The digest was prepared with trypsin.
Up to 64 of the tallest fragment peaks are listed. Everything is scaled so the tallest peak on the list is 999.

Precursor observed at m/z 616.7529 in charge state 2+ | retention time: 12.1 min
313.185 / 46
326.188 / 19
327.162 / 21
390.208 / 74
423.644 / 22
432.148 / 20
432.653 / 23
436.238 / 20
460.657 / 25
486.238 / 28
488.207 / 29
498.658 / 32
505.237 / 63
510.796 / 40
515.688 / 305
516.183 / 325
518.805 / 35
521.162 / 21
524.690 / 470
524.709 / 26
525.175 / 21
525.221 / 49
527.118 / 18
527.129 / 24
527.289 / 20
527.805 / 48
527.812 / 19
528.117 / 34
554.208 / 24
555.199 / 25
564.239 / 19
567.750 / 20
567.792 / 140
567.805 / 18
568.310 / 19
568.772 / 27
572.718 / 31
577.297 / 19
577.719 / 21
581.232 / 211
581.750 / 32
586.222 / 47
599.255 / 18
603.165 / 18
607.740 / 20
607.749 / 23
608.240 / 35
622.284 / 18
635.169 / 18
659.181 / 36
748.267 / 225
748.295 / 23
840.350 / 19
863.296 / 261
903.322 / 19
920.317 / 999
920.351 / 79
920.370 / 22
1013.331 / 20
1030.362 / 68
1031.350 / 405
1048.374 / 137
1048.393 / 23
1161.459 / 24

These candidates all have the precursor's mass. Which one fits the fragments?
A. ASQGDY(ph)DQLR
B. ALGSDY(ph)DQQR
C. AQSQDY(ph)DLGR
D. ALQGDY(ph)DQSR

The answer is D. Ion types: b and y; matched: 2 for A, 4 for B, 2 for C and 12 for D.

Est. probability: 0.99
Peak annotations: 920.317: y7, 524.690: y8++, 1031.350: y8-NH3, 516.183: y8-NH3++, 515.688: y8-H2O++, 863.296: y6, 748.267: y5, 581.232: y9++, 1048.374: y8, 390.208: y3, 1030.362: y8-H2O, 505.237: y4, 313.185: b3, 608.240: precursor-NH3++, 572.718: y9-NH3++, 488.207: y4-NH3, 460.657: y7++, 1161.459: y9, 607.749: precursor-H2O++, 432.148: y6++